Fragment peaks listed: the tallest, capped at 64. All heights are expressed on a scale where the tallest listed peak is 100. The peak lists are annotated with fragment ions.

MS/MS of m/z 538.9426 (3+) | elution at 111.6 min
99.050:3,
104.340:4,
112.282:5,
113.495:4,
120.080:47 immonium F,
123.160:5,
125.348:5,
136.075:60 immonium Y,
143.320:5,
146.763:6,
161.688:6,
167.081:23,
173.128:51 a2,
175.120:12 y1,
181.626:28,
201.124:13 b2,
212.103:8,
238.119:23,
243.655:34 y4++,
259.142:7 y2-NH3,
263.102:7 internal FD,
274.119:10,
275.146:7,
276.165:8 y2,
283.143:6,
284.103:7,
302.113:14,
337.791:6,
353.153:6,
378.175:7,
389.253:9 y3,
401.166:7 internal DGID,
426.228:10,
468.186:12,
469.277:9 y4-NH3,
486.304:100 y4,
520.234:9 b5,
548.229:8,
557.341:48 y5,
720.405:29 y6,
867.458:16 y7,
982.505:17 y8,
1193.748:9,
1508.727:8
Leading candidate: SLFDGIDFYAPITR (confident, 99%)
Bonds covered: 10 of 13; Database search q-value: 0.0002; Protein match: Heat shock 70 kDa protein 3 (HSP70-3, O65719); Position in protein: 292-305; Species: Arabidopsis thaliana

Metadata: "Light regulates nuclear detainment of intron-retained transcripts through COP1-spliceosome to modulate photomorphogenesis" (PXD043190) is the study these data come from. Sample from Arabidopsis thaliana. Experimental condition: genotype: DCS2 overexpression (YFP tag); treatment: immunoprecipitation bait DCS2 (YFP tag). Proteins were subjected to digestion with trypsin. Mass spectrometer Orbitrap Fusion, fragmentation HCD.